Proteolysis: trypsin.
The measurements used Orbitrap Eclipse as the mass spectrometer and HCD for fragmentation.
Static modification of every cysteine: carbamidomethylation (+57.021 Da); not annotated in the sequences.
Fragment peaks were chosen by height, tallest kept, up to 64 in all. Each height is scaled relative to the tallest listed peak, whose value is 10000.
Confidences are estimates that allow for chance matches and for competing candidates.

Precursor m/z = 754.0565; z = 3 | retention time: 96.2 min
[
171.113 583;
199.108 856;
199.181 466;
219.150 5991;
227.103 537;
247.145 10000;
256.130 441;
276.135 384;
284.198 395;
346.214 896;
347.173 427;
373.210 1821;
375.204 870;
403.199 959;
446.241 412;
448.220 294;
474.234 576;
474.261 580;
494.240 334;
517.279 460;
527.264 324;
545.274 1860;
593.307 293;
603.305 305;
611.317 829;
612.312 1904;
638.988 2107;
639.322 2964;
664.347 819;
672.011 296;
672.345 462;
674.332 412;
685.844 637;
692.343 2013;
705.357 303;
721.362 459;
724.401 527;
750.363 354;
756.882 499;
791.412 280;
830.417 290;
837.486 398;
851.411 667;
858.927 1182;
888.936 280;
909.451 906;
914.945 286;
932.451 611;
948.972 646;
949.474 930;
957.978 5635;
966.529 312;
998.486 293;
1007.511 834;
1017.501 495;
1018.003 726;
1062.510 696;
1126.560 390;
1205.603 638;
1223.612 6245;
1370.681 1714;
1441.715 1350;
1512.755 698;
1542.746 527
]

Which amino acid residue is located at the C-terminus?
K = lysine.

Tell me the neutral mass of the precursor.
Applying (m/z − 1.00728) × 3 yields 2259.148 Da.

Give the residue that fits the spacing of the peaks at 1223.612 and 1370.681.
The gap is 147.069, which matches phenylalanine (F), residue mass 147.068.

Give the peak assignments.
171.113: PT-CO internal
199.108: PT internal
219.150: a2
227.103: PE internal
247.145: b2
256.130: PTG internal
276.135: GFA internal
346.214: b3
347.173: GFAA internal
373.210: y3
403.199: PTGF internal
474.234: PTGFA internal
474.261: y4
545.274: PTGFAA internal
593.307: y5-H2O
603.305: y10-H2O^2
611.317: y5
612.312: y10^2
638.988: y17^3
639.322: y17^3 13C
672.011: y18^3
672.345: y18^3 13C
685.844: y11^2
721.362: y12^2
724.401: y6
750.363: PCELLH internal
756.882: y13^2
830.417: y14^2
837.486: y7
858.927: y15^2
909.451: y16^2
948.972: y17-H2O^2
949.474: y17-H2O^2 13C
957.978: y17^2
966.529: y8
1007.511: y18^2
1126.560: y9
1205.603: y10-H2O
1223.612: y10
1370.681: y11
1441.715: y12
1512.755: y13

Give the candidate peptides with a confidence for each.
VFVPTGFAAFPCELLHTPEK
Est. probability: 99%